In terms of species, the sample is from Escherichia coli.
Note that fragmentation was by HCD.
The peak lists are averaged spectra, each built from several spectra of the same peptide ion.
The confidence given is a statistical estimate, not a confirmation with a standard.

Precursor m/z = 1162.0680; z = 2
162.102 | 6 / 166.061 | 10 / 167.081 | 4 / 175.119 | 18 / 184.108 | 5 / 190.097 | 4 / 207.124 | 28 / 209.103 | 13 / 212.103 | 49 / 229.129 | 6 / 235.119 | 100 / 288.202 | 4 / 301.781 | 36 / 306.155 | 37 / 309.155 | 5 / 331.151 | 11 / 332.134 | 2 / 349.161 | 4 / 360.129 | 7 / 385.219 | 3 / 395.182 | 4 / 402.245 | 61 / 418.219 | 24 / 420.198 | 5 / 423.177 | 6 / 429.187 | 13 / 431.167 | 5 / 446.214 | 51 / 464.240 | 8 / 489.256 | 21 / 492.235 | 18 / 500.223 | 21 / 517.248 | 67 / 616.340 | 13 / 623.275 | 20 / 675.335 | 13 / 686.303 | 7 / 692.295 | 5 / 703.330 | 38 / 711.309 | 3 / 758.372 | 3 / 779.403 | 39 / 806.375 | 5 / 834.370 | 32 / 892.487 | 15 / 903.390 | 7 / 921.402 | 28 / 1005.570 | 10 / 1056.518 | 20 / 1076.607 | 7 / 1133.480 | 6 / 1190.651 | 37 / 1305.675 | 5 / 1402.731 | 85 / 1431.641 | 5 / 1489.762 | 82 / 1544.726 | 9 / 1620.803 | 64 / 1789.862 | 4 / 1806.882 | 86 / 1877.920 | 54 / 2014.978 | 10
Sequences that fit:
- PNPHAWMSPDNALIYVDNIR, 99%
PTMs: none
Formula: C104H155N29O30S
Calculated mass: 2322.1215 Da
Intensity explained: 85%
Cleavages seen: 17 of 19
Explained peaks: [(175.12, "y1"), (184.11, "a2"), (207.12, "internal PH-CO"), (209.10, "internal HA"), (212.10, "b2"), (235.12, "internal PH"), (288.20, "y2"), (306.16, "internal PHA"), (309.16, "b3"), (349.16, "internal NPH"), (385.22, "y3-NH3"), (395.18, "internal HAW"), (402.25, "y3"), (418.22, "a4"), (420.20, "internal NPHA"), (429.19, "b4-NH3"), (446.21, "b4"), (489.26, "a5"), (492.24, "internal PHAW"), (500.22, "b5-NH3"), (517.25, "b5"), (616.34, "y5"), (623.28, "internal PHAWM"), (675.34, "a6"), (686.30, "b6-NH3"), (703.33, "b6"), (779.40, "y6"), (806.38, "a7"), (834.37, "b7"), (892.49, "y7"), (903.39, "b8-H2O"), (921.40, "b8"), (1005.57, "y8"), (1056.52, "y18++"), (1076.61, "y9"), (1133.48, "b10"), (1190.65, "y10"), (1305.68, "y11"), (1402.73, "y12"), (1431.64, "b13"), (1489.76, "y13"), (1544.73, "b14"), (1620.80, "y14"), (1877.92, "y16"), (2014.98, "y17")]